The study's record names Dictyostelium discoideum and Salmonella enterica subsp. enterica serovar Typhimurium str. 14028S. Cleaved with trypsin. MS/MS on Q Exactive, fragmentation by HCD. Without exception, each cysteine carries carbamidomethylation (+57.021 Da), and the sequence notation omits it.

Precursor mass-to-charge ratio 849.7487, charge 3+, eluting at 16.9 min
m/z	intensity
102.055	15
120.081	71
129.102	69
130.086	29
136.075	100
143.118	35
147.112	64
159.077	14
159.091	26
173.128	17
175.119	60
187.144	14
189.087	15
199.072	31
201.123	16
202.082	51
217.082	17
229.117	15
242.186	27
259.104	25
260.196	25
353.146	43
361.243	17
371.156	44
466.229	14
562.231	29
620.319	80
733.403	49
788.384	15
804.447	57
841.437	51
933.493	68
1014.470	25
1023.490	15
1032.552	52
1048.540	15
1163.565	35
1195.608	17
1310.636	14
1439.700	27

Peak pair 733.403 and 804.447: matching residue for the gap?
The gap amounts to 71.044; the matching residue is alanine (A) at residue mass 71.037.

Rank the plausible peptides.
ESATIETTKFEN[Deamidated]YVEALGSDTIK
Estimated confidence: very strong
Runners-up: nothing close

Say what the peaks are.
102.06 (a1) | 120.08 (imm F) | 129.10 (y1-H2O) | 130.09 (y1-NH3) | 136.08 (imm Y) | 147.11 (y1) | 159.08 (internal SA) | 189.09 (a2) | 199.07 (b2-H2O) | 201.12 (internal VE-CO) | 217.08 (b2) | 229.12 (internal VE) | 242.19 (y2-H2O) | 260.20 (y2) | 361.24 (y3) | 371.16 (b4-H2O) | 620.32 (y6) | 733.40 (y7) | 804.45 (y8) | 933.49 (y9) | 1023.49 (y18++) | 1032.55 (y10) | 1195.61 (y11) | 1310.64 (y12) | 1439.70 (y13)

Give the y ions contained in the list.
y1, y2, y3, y6, y7, y8, y9, y10, y11, y12, y13 and y18.

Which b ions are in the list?
b2.